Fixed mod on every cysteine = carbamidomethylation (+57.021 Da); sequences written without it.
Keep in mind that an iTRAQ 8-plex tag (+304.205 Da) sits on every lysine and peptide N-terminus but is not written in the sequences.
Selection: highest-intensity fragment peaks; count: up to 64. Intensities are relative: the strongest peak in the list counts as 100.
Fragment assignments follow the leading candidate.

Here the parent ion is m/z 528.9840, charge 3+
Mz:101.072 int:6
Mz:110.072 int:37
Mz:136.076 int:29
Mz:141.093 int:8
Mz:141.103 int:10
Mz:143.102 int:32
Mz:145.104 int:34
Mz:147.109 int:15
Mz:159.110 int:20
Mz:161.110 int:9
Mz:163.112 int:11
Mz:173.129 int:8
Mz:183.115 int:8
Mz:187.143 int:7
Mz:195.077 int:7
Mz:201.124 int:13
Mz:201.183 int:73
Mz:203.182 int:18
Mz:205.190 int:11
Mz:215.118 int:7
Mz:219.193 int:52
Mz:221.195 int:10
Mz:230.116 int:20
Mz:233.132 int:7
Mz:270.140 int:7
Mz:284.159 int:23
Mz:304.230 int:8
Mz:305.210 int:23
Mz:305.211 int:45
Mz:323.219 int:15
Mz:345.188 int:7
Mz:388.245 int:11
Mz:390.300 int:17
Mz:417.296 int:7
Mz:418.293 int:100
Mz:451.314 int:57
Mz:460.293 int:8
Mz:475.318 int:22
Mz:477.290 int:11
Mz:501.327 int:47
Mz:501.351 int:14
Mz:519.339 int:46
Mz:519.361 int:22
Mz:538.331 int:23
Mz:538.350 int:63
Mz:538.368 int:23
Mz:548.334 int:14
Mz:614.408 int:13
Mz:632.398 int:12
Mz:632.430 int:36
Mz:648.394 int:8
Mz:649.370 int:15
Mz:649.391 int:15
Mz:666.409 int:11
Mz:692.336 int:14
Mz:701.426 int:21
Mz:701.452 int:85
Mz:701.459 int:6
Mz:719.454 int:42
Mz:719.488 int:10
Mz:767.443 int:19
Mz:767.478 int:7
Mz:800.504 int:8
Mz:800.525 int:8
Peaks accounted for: 451.314 [y1]; 538.350 [y2]; 666.409 [y3]; 767.443 [y4]; 477.290 [y6²⁺]; 418.293 [b1]; 519.339 [b2]; 632.430 [b3]; 719.454 [b4]; 648.394 [y3-H2O]; 649.391 [y3-NH3]; 501.327 [b2-H2O]; 614.408 [b3-H2O]; 701.452 [b4-H2O]; 800.525 [b5-H2O]; 390.300 [a1]; 101.072 [Imm-Q]; 305.210 [intact tag]
What it could be:
* ITLSVTQSK | 99%
PTMs: only the fixed ones
Formula: C56[13C]14H125N17[15N]2O21
Intensity explained: 44%
Cleavages seen: 8 of 8
Stretches of unproven order: none

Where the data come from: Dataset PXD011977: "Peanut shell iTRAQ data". Sample from Arachis hypogaea. The sample: run type: fraction series; material: shell; extract: high-pH reversed-phase peptide fraction; itraq channels: mixed treatment conditions. Peptides were generated by digestion with trypsin. Acquisition instrument: TripleTOF 5600.